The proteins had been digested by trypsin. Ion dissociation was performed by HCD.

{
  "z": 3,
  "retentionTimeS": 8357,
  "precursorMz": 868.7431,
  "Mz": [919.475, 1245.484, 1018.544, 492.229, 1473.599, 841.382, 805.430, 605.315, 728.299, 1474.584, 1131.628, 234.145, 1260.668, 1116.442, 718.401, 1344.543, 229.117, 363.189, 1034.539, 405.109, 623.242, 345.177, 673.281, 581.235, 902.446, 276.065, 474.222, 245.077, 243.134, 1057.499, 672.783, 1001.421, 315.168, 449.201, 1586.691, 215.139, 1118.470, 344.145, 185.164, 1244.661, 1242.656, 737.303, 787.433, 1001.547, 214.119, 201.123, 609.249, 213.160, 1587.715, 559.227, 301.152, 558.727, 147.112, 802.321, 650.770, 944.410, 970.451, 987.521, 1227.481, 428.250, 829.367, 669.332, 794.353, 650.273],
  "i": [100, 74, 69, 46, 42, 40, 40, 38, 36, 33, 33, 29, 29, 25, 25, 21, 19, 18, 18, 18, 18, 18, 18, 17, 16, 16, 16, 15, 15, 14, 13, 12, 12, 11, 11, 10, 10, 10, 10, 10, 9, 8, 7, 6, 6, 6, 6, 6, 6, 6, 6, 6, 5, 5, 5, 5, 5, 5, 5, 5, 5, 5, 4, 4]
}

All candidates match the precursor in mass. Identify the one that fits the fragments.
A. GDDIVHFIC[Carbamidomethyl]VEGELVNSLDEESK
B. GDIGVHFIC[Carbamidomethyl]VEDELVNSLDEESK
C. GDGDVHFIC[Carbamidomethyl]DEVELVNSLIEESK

The answer is C, GDGDVHFIC[Carbamidomethyl]DEVELVNSLIEESK. Matches (b and y ions) = 4 for A, 4 for B and 24 for C.

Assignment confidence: 99%
Peak identities: y1 147.112, y2 234.145, y3 363.189, y4 492.229, y5 605.315, y6 718.401, y7 805.430, y8 919.475, y9 1018.544, y10 1131.628, y11 1260.668, b6 581.235, b7 728.299, b8 841.382, b9 1001.421, b10 1116.442, b10^2 558.727, b11 1245.484, b11^2 623.242, b12 1344.543, b12^2 672.783, b13 1473.599, b13^2 737.303, b14 1586.691, y3-H2O 345.177, y4-H2O 474.222, y7-H2O 787.433, y8-NH3 902.446, y11-H2O 1242.656, b11-H2O 1227.481, internal LV-CO 185.164, internal SL 201.123, internal LV 213.160, internal VN 214.119, internal EL-CO 215.139, internal EV 229.117, internal EL 243.134, internal DE 245.077, internal C[Carbamidomethyl]D 276.065, internal VNS 301.152, internal NSL 315.168, internal DEV 344.145, internal C[Carbamidomethyl]DE 405.109, internal NSLI 428.250, b10^2 M+1 559.227, b12^2 M+1 673.281